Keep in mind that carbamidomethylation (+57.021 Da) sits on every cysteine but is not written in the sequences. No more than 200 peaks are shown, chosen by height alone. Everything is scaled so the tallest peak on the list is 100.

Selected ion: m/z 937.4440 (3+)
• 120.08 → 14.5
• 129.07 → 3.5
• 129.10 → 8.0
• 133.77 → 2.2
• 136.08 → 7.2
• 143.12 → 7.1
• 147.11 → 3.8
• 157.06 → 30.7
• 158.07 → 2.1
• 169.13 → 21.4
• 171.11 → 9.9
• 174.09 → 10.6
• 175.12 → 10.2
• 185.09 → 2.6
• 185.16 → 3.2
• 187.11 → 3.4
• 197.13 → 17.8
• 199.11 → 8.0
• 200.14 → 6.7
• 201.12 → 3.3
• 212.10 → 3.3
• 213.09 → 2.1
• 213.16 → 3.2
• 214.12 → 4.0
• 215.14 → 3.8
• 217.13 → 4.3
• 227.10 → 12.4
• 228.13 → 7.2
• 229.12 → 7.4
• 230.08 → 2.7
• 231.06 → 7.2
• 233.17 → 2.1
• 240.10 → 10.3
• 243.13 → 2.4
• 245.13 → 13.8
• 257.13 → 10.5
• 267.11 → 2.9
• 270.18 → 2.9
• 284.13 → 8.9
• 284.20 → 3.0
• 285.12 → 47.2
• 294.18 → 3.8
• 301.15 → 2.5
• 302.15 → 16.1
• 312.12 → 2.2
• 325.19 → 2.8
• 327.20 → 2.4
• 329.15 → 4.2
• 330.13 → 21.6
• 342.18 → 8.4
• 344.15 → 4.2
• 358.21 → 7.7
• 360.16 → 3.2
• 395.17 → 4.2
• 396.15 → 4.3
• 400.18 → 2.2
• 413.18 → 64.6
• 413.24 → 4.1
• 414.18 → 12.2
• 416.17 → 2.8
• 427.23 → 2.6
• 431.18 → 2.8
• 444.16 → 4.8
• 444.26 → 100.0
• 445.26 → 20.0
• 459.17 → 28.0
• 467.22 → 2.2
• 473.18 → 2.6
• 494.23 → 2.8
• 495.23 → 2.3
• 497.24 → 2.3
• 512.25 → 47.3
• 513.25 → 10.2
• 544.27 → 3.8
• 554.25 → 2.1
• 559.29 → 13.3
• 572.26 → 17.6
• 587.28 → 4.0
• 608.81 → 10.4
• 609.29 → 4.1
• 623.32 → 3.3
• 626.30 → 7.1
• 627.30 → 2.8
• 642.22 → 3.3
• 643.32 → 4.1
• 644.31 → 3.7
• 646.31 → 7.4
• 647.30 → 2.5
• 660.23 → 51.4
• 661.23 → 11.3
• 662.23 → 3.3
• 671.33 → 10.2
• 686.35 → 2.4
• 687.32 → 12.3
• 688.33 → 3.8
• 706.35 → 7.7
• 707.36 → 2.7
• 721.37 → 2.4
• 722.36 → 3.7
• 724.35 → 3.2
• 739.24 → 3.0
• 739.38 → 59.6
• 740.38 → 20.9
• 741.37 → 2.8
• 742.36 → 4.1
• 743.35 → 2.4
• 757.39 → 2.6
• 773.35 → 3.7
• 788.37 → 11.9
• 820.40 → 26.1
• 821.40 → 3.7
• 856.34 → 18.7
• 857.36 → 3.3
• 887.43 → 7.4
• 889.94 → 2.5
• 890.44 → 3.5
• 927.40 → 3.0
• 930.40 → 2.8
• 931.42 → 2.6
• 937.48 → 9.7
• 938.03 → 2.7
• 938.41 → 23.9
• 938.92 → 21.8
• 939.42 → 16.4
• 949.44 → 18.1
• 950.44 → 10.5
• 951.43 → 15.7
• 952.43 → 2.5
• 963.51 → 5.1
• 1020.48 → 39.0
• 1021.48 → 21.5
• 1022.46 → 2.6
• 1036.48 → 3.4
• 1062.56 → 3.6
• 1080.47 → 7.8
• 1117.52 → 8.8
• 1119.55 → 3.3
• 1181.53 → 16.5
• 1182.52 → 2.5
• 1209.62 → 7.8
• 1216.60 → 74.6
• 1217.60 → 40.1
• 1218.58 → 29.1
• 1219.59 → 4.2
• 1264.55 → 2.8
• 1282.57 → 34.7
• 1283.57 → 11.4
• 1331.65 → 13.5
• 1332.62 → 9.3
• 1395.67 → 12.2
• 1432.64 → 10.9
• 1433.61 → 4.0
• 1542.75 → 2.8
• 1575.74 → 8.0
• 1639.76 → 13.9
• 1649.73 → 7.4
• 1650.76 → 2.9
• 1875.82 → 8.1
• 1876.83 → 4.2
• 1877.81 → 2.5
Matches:
1. [Formyl]-GAQQVNLPVPEGCTDPVAENFDPTAR, probability 0.90
Mods: formylation on the N-terminus | Molecular formula: C119H184N34O43S | Monoisotopic mass: 2809.2977 Da | Explained intensity: 58% | Bond coverage: 16 of 25 | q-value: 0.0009 | Organism: Arabidopsis thaliana | Precursor neutral mass: 2809.310 Da
Annotation:
175.12 → y1
444.26 → y4
706.35 → y6
820.40 → y7
949.44 → y8
1020.48 → y9
1119.55 → y10
1216.60 → y11
608.81 → y11 2+
1649.73 → y15
1875.82 → y17
1036.48 → y19 2+
157.06 → b2
285.12 → b3
413.18 → b4
512.25 → b5
626.30 → b6
739.38 → b7
427.23 → y4-NH3
214.12 → y4-NH3 2+
267.11 → b3-H2O
395.17 → b4-H2O
396.15 → b4-NH3
494.23 → b5-H2O
495.23 → b5-NH3
721.37 → b7-H2O
722.36 → b7-NH3
129.07 → a2
257.13 → a3
143.12 → internal VA-CO
169.13 → internal PV-CO
171.11 → internal VA
185.09 → internal DP-CO
197.13 → internal PV
199.11 → internal PT
200.14 → internal QV-CO
213.09 → internal DP
227.10 → internal PE
228.13 → internal QV
284.13 → internal PEG
294.18 → internal PVP
325.19 → internal NLP
327.20 → internal VNL
342.18 → internal QVN
360.16 → internal FDP
444.16 → internal PEGC
660.23 → internal PEGCTD
120.08 → immonium F
158.07 → b2 13C
414.18 → b4 13C
445.26 → y4 13C
513.25 → b5 13C
627.30 → b6 13C
661.23 → internal PEGCTD 13C
707.36 → y6 13C
740.38 → b7 13C
821.40 → y7 13C
950.44 → y8 13C
1021.48 → y9 13C
1217.60 → y11 13C
1876.83 → y17 13C

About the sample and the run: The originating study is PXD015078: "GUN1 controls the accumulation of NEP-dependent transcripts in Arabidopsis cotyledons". The biological material was derived from Arabidopsis thaliana. Soluble proteins from ground 6 DAS seedlings in HEPES buffer, short SDS-PAGE, in-gel trypsin digestion; nanoLC on a 40 cm C18 column, 60 min gradient, Q Exactive HF DDA (top 30). Experimental condition: strain: Col-0; genotype: wild type; material: seedlings (cotyledons); treatment: none (no lincomycin); time: 6 days after sowing; extract: soluble protein fraction. Protease: trypsin.